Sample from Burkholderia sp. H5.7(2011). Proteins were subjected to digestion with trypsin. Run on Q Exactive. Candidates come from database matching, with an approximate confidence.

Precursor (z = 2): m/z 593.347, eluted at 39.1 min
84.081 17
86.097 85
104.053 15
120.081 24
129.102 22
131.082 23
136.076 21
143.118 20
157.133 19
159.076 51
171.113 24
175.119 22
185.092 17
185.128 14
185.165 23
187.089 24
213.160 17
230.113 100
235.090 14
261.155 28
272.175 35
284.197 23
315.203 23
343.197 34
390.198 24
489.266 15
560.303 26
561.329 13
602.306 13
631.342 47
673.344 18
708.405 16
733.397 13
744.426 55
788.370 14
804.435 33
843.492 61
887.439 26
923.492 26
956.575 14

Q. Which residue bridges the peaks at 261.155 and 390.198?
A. The observed gap, 129.043, agrees with the residue mass of glutamate (E), 129.043.

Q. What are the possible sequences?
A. SAAIVLAAVEGGK
Confidence in the match: 99%

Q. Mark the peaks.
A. [(230.113, "b3"), (86.097, "imm L/I"), (843.492, "y9"), (744.426, "y8"), (159.076, "b2"), (631.342, "y7"), (343.197, "b4"), (261.155, "y3"), (560.303, "y6"), (171.113, "internal AV"), (390.198, "y4"), (131.082, "a2"), (284.197, "internal AIV"), (185.165, "internal IV-CO"), (315.203, "a4"), (129.102, "y1-H2O"), (143.118, "internal AV-CO"), (157.133, "internal AI-CO"), (213.160, "internal IV"), (84.081, "imm K-NH3"), (489.266, "y5"), (956.575, "y10"), (185.128, "internal AI")]
Another precursor seems to contribute: WIVDAPMQAR, charge 2, m/z 593.81; its peaks: y1 175.119, y5 602.306, y6 673.344, y7 788.370, y8 887.439